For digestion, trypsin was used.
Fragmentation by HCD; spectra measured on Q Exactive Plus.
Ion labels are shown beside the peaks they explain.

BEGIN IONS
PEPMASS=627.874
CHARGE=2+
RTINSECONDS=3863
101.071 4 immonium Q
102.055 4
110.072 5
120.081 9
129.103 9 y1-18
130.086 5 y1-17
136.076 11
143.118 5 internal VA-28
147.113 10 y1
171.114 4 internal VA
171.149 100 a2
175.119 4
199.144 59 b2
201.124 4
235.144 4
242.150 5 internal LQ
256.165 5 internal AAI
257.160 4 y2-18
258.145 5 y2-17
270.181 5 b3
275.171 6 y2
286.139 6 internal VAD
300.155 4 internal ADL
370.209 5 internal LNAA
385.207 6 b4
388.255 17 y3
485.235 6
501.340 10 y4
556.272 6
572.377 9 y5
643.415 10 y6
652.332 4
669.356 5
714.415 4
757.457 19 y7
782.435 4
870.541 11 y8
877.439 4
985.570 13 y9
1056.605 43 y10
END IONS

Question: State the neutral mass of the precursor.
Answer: It comes to 1253.733 Da, via (m/z − 1.00728) × 2.

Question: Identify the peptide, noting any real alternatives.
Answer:
1. VVADLNAAILQK (99%)